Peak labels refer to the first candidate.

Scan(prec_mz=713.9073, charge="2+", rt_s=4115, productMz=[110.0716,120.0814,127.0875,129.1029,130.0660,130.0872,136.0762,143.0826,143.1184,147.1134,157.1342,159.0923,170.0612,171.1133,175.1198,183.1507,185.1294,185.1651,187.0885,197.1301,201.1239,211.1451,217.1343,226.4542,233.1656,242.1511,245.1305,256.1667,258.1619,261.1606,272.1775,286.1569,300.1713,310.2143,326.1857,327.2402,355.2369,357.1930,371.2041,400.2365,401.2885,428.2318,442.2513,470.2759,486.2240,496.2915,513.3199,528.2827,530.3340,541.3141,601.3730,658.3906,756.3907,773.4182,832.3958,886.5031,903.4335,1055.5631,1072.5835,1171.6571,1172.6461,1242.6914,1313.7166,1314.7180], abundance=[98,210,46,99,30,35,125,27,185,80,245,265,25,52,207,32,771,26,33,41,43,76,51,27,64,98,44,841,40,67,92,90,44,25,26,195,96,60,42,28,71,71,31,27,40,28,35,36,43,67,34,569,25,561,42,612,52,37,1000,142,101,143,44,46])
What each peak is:
  175.12 y1
  401.29 y3
  530.33 y4
  601.37 y5
  658.39 y6
  773.42 y7
  886.50 y8
  1072.58 y9
  1171.66 y10
  1242.69 y11
  1313.72 y12
  185.13 b2
  256.17 b3
  355.24 b4
  541.31 b5
  756.39 y7-NH3
  1055.56 y9-NH3
  528.28 y9-NH3²⁺
  157.13 a2
  327.24 a4
  513.32 a5
  143.08 int. AA
  143.12 int. AV-CO
  171.11 int. AV
  242.15 int. AAV
  258.16 int. VW-CO
  272.18 int. WL-CO
  286.16 int. VW
  300.17 int. WL
  357.19 int. AVW
  428.23 int. AAVW
  470.28 int. AVWL
  159.09 imm. W
  1314.72 y12 iso1
Matches: {"IAAVWLDGAELLR": 0.98}
Calculated mass: 1425.7980 Da
Precursor mass error: +1.4 ppm
Matched intensity: 80%
Cleavages seen: 11 of 12

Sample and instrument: Protein digestion was performed with trypsin. Which fragmentation method? HCD.